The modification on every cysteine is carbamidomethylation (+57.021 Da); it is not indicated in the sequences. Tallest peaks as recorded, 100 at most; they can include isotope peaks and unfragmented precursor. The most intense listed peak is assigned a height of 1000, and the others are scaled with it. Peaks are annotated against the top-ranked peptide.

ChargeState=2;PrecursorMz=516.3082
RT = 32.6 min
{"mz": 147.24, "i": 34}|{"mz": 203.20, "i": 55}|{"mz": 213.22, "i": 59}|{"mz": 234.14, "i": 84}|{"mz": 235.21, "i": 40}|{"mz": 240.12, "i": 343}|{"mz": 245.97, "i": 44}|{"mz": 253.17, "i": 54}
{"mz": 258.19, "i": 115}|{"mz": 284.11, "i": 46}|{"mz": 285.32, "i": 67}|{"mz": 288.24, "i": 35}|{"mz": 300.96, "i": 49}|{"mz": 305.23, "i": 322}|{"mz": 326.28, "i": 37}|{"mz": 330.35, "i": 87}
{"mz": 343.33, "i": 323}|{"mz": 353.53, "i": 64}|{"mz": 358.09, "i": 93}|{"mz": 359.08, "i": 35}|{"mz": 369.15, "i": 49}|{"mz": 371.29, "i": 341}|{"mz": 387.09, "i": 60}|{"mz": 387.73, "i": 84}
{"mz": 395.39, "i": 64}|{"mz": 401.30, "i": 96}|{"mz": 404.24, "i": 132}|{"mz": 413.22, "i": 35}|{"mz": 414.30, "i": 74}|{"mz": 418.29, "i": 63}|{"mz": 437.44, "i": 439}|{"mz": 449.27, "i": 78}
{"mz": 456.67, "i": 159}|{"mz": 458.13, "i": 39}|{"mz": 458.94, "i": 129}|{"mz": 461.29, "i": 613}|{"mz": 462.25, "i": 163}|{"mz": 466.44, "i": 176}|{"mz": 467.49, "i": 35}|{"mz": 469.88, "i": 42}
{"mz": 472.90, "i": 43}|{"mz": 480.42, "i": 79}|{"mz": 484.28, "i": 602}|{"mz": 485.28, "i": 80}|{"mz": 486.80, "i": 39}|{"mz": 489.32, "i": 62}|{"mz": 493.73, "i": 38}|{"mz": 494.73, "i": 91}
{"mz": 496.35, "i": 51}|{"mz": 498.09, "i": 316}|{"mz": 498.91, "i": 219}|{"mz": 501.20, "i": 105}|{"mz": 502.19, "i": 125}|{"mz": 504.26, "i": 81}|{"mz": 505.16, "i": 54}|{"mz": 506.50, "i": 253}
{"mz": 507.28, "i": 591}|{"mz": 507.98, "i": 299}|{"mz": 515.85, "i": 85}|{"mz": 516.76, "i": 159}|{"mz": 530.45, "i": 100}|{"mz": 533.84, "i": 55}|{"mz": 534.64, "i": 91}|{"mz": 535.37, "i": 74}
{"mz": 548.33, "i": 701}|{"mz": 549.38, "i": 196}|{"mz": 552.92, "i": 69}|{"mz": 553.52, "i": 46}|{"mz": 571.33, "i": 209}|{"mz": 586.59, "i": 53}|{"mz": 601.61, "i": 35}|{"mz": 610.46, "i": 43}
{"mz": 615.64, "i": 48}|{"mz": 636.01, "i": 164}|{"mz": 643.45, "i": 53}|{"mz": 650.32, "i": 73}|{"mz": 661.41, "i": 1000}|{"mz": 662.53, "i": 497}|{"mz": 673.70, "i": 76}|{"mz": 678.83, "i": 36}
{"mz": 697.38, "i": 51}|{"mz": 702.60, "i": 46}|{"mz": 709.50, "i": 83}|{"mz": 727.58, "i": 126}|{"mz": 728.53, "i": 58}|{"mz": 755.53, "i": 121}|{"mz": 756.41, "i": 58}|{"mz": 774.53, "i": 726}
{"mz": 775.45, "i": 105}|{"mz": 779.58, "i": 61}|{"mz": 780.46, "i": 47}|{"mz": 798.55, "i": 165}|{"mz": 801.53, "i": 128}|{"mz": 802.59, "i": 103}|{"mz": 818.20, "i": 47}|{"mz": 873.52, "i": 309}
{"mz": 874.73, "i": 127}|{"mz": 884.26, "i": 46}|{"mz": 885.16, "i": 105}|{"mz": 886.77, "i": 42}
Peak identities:
mz,ion
661.41,y7
774.53,y8
548.33,y6
461.29,y5
484.28,b5
507.28,p-H2O²⁺
662.53,y7 M+1
437.44,y9²⁺
240.12,b3-H2O
371.29,b4
305.23,y3
873.52,y9
571.33,b6
549.38,y6 M+1
798.55,b9
462.25,y5 M+1
404.24,y4
727.58,b8
258.19,b3
775.45,y8 M+1
234.14,y2
387.73,y8²⁺
709.50,b8-H2O
485.28,b5 M+1
728.53,b8 M+1
643.45,y7-H2O
610.46,b7-H2O
288.24,y3-NH3
147.24,y1
Candidates, best first:
* ASVILSGVASK (prob. 99%)
Modified residues: none
Mass error: -0.4 ppm
Explained intensity: 57%
Bonds covered: 9 of 10
From protein: Peptidase family m1 domain containing protein (ACA1_217330, L8GQB4)
Protein positions: 523-533
Observed mass: 1030.602 Da
Stretches of unproven order: A1-S2

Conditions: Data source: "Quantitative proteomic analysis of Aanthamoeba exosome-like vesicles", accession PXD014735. The material is from Acanthamoeba castellanii. The sample: strain: ATCC 30010; material: extracellular vesicles from culture supernatant; medium: PYG medium (proteose peptone yeast extract glucose); extract: exosome-like vesicle protein, trypsin digest, desalted. Protease: trypsin. The measurements used LTQ Orbitrap as the mass spectrometer and CID for fragmentation. MS2 resolution: low (0.5 m/z tolerance).